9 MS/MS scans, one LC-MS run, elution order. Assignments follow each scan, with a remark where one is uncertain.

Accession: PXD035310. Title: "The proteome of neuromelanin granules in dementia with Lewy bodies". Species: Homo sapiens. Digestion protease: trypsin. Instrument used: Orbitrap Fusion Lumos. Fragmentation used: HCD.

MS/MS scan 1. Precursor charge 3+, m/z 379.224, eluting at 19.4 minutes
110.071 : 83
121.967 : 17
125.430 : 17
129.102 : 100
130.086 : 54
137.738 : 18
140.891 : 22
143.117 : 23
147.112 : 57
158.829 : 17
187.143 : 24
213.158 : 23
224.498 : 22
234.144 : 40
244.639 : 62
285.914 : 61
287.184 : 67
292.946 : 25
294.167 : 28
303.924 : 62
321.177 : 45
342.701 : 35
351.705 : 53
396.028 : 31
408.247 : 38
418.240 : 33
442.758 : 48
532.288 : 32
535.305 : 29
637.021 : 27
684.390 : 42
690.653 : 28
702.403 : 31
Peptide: HRPPITISSK 99%
Molecular formula: C50H86N16O14
Calculated monoisotopic mass: 1134.6509 Da
Species: Homo sapiens
What each peak is: y1-H2O = 129.102, imm(H) = 110.071, b4++ = 244.639, y1 = 147.112, y1-NH3 = 130.086, b6++ = 351.705, b8-H2O++ = 442.758, y3 = 321.177, b6-H2O = 684.390, y2 = 234.144, b7++ = 408.247, b6-H2O++ = 342.701, b6 = 702.403, y5 = 535.305, b2 = 294.167

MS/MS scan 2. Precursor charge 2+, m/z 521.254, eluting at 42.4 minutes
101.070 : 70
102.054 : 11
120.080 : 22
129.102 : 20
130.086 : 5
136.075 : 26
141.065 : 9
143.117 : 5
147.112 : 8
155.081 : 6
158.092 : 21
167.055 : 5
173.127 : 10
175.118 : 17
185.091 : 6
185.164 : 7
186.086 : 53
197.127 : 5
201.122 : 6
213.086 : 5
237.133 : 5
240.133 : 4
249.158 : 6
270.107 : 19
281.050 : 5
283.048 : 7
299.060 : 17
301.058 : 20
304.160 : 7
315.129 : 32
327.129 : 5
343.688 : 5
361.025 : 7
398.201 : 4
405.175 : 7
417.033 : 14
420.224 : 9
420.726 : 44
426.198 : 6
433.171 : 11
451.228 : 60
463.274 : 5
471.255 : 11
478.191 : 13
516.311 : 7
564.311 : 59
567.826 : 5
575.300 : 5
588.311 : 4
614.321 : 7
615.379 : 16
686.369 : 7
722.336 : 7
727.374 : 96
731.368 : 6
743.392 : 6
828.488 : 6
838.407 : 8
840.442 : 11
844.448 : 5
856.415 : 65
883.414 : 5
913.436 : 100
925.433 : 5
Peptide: (+57.02)-AGEYIFER 90%
Molecular formula: C47H68N12O15
Calculated monoisotopic mass: 1040.4927 Da
Species: Homo sapiens
What each peak is: y7 = 913.436, y5 = 727.374, a1 = 101.070, y6 = 856.415, y3 = 451.228, y4 = 564.311, b2 = 186.086, b3 = 315.129, imm(Y) = 136.075, imm(F) = 120.080, a2 = 158.092, y1 = 175.118, b4 = 478.191, imm(E) = 102.054, y6-H2O = 838.407, y2 = 304.160

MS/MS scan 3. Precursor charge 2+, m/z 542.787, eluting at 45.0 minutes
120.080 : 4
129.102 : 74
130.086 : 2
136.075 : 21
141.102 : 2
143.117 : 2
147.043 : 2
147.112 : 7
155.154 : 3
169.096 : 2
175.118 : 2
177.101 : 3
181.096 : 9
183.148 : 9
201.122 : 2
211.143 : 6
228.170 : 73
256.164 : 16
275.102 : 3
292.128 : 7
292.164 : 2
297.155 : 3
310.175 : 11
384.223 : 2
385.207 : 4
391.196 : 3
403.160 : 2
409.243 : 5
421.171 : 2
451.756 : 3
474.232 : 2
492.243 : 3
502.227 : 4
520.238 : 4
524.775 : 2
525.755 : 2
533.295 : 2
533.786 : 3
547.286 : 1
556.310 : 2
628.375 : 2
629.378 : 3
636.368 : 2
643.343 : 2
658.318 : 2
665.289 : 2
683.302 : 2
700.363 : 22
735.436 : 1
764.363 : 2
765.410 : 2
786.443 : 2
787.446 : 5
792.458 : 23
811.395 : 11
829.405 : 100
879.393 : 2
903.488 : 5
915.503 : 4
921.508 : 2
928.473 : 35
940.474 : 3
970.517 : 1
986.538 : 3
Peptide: (+57.02)-VVEGSFVYK 85% or something unlisted 15%
Molecular formula: C51H77N11O15
Calculated monoisotopic mass: 1083.5601 Da
Species: Homo sapiens
What each peak is: y7 = 829.405, a1 = 129.102, a2 = 228.170, y8 = 928.473, y6 = 700.363, imm(Y) = 136.075, b2 = 256.164, y7-H2O = 811.395, y2 = 310.175, y1 = 147.112, internal GSF = 292.128, y3 = 409.243, imm(F) = 120.080, b3 = 385.207, internal GSFV = 391.196, internal EGSF = 421.171, b6-H2O = 658.318, y1-NH3 = 130.086, y4 = 556.310, y2-H2O = 292.164, y5 = 643.343

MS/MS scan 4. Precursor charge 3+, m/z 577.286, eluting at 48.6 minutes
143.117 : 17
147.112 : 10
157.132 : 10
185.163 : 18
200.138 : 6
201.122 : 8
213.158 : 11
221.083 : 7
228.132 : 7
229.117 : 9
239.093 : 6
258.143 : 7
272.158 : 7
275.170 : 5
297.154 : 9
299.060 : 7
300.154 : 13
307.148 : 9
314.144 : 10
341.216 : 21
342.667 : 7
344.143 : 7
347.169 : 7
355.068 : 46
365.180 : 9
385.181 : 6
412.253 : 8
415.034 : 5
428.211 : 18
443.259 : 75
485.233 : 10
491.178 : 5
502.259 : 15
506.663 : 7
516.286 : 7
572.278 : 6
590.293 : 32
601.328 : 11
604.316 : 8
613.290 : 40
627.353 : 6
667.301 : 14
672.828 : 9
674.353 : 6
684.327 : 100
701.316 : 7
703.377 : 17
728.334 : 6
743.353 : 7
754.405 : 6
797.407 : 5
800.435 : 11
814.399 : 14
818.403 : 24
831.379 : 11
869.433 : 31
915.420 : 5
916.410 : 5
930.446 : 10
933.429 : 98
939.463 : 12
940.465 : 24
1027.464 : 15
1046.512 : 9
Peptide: (+57.02)-LEQGQAIDDLM(+15.99)PAQK 70% or something unlisted 30%
What each peak is: b6 = 684.327, y8 = 933.429, y4 = 443.259, b5 = 613.290, y5 = 590.293, y8-CH4SO = 869.433, y7 = 818.403, b3 = 428.211, y6 = 703.377, a1 = 143.117, b9 = 1027.464, b6-NH3 = 667.301, b2 = 300.154, b4 = 485.233, internal QGQ = 314.144, y1 = 147.112, y9 = 1046.512, internal ID = 229.117, internal PAQ = 297.154, internal ID-CO = 201.122, y2-NH3 = 258.143, internal IDD = 344.143, a2 = 272.158, internal QGQA = 385.181, y7-CH4SO = 754.405, internal DDLM(+15.99) = 491.178, b7 = 797.407, y8-H2O = 915.420, y8-NH3 = 916.410, y2 = 275.170

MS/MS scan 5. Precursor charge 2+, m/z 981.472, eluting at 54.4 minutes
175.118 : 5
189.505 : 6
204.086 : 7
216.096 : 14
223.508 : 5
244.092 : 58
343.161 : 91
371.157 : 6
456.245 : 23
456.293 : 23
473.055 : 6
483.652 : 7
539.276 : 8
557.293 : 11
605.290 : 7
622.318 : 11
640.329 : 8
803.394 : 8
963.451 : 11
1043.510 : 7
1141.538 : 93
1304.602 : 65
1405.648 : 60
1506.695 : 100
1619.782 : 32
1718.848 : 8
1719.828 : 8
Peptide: (+57.02)-GEVITTYC(+57.02)PANNEPIAR 70% or something unlisted 30%
What each peak is: y13 = 1506.695, y10 = 1141.538, b3 = 343.161, y11 = 1304.602, y12 = 1405.648, b2 = 244.092, y14 = 1619.782, y4 = 456.293, b4 = 456.245, a2 = 216.096, b5 = 557.293, b6-H2O = 640.329, y15 = 1718.848, b7-H2O = 803.394, b5-H2O = 539.276, y1 = 175.118

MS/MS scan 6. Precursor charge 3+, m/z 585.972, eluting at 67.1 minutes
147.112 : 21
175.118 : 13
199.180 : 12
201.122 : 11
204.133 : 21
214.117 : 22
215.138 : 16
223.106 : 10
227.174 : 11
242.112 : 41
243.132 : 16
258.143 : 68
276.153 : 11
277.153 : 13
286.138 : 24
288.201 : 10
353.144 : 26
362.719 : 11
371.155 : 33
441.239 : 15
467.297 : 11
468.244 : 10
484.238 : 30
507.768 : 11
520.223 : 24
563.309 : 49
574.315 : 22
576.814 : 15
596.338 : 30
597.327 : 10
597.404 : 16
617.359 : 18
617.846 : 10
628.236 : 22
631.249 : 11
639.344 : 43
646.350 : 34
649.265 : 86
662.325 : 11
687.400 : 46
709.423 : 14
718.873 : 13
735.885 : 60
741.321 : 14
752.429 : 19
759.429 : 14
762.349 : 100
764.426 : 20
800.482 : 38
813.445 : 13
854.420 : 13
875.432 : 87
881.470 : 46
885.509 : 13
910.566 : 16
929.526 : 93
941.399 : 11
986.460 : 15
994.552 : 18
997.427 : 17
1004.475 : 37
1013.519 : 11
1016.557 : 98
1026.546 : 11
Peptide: (+57.02)-DIKPQLELIEDEEK 50% or D(+57.02)IKPQLELIEDEEK 20% or something unlisted 30%
Too few site-determining ions to place the modification firmly.
What each peak is for the leading candidate: y6 = 762.349, y7 = 875.432, y5 = 649.265, a2 = 258.143, y12++ = 735.885, b7 = 881.470, b5 = 639.344, y8 = 1004.475, b2 = 286.138, y4 = 520.223, y1 = 147.112, b6 = 752.429, b8 = 994.552, internal LE-CO = 215.138, internal LE = 243.132, y8-H2O = 986.460, b7++ = 441.239, internal LI-CO = 199.180, y2 = 276.153, internal IKPQ = 467.297, y5-H2O = 631.249, internal LI = 227.174, internal PQLE = 468.244

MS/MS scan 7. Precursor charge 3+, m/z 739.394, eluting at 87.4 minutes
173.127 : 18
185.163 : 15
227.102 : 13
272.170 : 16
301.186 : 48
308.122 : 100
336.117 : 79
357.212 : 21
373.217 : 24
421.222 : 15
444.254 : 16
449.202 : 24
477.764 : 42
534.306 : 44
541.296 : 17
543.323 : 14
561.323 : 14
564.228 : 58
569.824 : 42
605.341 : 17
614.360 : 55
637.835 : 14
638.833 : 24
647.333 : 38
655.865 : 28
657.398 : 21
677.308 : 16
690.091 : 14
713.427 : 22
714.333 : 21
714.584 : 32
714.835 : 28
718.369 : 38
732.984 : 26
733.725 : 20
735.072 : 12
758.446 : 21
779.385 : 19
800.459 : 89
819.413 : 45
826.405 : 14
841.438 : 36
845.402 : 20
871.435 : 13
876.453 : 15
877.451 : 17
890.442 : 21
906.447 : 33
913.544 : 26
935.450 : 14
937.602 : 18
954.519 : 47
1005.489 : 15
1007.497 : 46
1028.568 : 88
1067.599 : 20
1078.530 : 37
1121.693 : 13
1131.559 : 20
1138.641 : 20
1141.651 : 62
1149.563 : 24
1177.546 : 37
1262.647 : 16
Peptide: none found

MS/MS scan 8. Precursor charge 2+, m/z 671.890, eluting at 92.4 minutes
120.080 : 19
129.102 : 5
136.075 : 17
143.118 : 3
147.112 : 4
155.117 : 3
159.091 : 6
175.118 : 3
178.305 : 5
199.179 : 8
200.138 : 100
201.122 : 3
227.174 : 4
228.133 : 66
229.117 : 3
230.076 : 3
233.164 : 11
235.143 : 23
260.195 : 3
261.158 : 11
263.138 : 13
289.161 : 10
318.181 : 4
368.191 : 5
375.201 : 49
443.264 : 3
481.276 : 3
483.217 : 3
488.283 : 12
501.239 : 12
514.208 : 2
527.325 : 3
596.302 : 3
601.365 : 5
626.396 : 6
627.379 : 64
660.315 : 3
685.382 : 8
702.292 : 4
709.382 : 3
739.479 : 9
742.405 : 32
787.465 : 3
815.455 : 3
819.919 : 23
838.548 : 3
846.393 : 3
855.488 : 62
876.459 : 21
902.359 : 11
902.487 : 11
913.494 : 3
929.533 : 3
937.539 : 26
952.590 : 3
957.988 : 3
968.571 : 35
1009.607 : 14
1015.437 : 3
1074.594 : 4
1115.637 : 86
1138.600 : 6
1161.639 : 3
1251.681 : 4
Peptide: (+57.02)-GLFIIDPNGVIK 70% or something unlisted 30%
What each peak is: a2 = 200.138, y10 = 1115.637, b2 = 228.133, y6 = 627.379, y8 = 855.488, b3 = 375.201, y9 = 968.571, y7 = 742.405, imm(F) = 120.080, b4 = 488.283, internal LF-CO = 233.164, internal LF = 261.158, internal II-CO = 199.179, y1-H2O = 129.102, b5 = 601.365, internal PNGV = 368.191, internal II = 227.174, y1 = 147.112, internal ID-CO = 201.122, internal ID = 229.117, y2 = 260.195, internal PNGVI = 481.276

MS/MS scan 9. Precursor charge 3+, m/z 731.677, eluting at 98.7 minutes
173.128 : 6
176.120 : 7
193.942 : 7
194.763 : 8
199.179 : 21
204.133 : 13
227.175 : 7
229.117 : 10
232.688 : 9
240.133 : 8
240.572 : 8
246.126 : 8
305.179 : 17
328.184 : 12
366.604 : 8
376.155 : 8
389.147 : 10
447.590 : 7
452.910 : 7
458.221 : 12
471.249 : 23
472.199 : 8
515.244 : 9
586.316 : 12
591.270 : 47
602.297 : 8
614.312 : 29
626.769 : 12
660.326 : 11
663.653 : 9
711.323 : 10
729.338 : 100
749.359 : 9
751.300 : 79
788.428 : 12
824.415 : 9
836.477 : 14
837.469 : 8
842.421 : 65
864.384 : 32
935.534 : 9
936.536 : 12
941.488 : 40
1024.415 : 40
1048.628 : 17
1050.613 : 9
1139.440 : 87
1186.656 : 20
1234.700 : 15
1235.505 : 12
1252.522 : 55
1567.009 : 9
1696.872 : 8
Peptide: (+57.02)-ISAEGVDIVLDC(+57.02)LC(+57.02)GDNTGK 60% or something unlisted 40%
What each peak is: b7 = 729.338, y10 = 1139.440, y7 = 751.300, b8 = 842.421, y11 = 1252.522, y6 = 591.270, b9 = 941.488, y9 = 1024.415, y8 = 864.384, b6 = 614.312, y3 = 305.179, y2 = 204.133, y11-NH3 = 1235.505, b4 = 458.221, a6 = 586.316, internal VDI = 328.184, y11++ = 626.769, internal LDC(+57.02) = 389.147, b7-H2O = 711.323, internal DI = 229.117, b8-H2O = 824.415, b5 = 515.244, b2-H2O = 240.133, y7++ = 376.155